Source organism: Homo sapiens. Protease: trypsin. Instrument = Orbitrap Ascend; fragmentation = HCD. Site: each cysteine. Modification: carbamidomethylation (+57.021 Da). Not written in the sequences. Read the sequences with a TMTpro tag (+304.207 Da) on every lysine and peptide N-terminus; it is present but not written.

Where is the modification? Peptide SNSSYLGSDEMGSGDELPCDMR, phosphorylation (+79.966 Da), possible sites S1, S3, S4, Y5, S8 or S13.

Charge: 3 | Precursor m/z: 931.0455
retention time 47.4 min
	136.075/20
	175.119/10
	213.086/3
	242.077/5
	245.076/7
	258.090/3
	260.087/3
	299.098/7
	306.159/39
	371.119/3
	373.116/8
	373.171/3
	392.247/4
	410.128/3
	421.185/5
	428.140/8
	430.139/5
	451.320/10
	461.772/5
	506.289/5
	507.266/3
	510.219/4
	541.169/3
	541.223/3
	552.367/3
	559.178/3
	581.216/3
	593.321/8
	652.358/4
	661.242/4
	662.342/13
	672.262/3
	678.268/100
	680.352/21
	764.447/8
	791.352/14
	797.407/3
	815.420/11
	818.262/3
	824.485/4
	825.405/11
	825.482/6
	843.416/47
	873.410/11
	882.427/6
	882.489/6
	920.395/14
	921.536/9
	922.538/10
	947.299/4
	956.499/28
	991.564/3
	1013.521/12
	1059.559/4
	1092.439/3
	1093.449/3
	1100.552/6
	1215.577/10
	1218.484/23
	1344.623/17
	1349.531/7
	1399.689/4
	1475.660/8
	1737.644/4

So it is S13: SNSSYLGSDEMGS(+79.97)GDELPCDMR. Agreement with b9 at 1215.577, b10 at 1344.623 and b11 at 1475.660 is found for S13 but not for S8. The modification must be on S13, not on Y5, to fit b5 at 843.416, b6 at 956.499 and b10 at 1344.623. S13 accounts for b4 at 680.352, b5 at 843.416 and b6 at 956.499, which S4 cannot do.

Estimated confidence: 99%
Fragment annotation: 136.075 imm Y | 175.119 y1 | 242.077 int GSD-H2O | 245.076 int DE | 258.090 int PC | 260.087 int GSD | 306.159 y2 | 373.116 int PCD | 373.171 int LGSD | 392.247 b1 | 421.185 y3 | 506.289 b2 | 581.216 y4 | 593.321 b3 | 652.358 a4 | 661.242 y5-NH3 | 662.342 b4-H2O | 678.268 y5 | 680.352 b4 | 791.352 y6 | 815.420 a5 | 825.405 b5-H2O | 843.416 b5 | 920.395 y7 | 956.499 b6 | 1013.521 b7 | 1092.439 y9 | 1093.449 y9 iso1 | 1100.552 b8 | 1215.577 b9 | 1218.484 y11-H3PO4 | 1344.623 b10 | 1349.531 y12-H3PO4 | 1475.660 b11 | 1737.644 y16-H3PO4